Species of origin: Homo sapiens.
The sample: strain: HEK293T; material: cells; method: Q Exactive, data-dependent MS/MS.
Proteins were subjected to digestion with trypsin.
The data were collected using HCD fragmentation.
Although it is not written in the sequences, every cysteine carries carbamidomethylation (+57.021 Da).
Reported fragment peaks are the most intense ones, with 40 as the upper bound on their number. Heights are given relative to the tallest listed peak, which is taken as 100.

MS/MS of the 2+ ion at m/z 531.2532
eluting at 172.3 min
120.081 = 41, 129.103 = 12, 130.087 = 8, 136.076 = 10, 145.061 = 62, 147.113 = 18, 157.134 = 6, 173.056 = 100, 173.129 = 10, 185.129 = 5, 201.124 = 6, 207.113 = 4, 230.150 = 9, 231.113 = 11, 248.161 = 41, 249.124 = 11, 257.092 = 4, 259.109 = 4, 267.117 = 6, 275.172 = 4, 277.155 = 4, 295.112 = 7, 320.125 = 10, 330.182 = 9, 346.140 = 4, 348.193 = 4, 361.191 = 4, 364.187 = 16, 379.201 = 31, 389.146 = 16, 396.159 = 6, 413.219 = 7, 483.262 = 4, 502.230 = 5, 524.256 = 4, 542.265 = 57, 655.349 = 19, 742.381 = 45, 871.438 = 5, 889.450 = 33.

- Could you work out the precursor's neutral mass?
  Applying (m/z − 1.00728) × 2 yields 1060.492 Da.

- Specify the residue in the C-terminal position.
  Lysine, written K.

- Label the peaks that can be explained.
  120.08 = immonium F | 129.10 = y1-H2O | 130.09 = y1-NH3 | 136.08 = immonium Y | 145.06 = a1 | 147.11 = y1 | 173.06 = b1 | 173.13 = int(SI-CO) | 201.12 = int(SI) | 230.15 = y2-H2O | 248.16 = y2 | 267.12 = int(YM-CO) | 277.16 = int(IY) | 295.11 = int(YM) | 320.13 = b2 | 330.18 = int(FSI-H2O) | 348.19 = int(FSI) | 361.19 = y3-H2O | 364.19 = int(SIY) | 379.20 = y3 | 389.15 = b3-H2O | 396.16 = int(YMT) | 502.23 = b4-H2O | 524.26 = y4-H2O | 542.27 = y4 | 655.35 = y5 | 742.38 = y6 | 871.44 = y7-H2O | 889.45 = y7

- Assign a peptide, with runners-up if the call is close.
  (+43.01)-EFSIYMTK, high

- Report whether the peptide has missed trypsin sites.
  Missed sites: 0.